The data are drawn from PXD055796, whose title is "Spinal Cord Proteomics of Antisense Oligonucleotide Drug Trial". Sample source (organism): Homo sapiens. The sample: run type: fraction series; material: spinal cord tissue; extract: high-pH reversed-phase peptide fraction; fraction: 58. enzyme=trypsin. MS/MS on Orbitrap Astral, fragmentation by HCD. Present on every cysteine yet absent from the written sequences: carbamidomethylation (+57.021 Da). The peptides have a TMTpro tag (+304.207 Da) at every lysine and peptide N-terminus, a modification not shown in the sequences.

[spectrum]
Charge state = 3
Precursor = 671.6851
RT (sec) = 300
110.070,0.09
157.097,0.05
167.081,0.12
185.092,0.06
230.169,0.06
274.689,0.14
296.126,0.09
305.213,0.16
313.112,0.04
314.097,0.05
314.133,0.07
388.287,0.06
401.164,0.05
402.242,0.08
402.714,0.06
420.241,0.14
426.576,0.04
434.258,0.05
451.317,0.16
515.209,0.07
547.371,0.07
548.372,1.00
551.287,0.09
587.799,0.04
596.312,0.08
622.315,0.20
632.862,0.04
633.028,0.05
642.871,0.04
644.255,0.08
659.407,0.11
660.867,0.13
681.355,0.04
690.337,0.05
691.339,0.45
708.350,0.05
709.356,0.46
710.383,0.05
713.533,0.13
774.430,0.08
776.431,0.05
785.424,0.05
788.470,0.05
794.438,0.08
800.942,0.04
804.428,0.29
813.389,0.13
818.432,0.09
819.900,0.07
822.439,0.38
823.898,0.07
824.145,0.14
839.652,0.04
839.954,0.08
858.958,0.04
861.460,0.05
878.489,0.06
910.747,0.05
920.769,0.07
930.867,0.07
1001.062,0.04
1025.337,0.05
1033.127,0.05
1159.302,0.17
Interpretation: DMASLPSESNEPK
Confidence: 99%
Mods: only the fixed ones
Molecular formula: C73[13C]14H143N17[15N]4O30S
Theoretical neutral mass: 2012.0382 Da
Error: -2.3 ppm
Bond coverage: 8 of 12
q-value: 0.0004
Protein: SEC23-interacting protein (SEC23IP, Q9Y6Y8)
Position in protein: 734-746
Observed mass: 2012.033 Da
Fragment annotation:
157.097 internal PS-CO
167.081 internal PS-H2O
185.092 internal PS
274.689 y2^2+
296.126 internal PSE-H2O
305.213 whole tag
314.133 internal PSE
401.164 internal PSES
420.241 b1
451.317 y1
515.209 internal PSESN
548.372 y2
551.287 b2
587.799 y8-NH3^2+
596.312 y8^2+
622.315 b3
644.255 internal PSESNE
659.407 y3-H2O
681.355 a4
691.339 b4-H2O
709.356 b4
774.430 y4-NH3
794.438 a5
804.428 b5-H2O
822.439 b5
861.460 y5-NH3
878.489 y5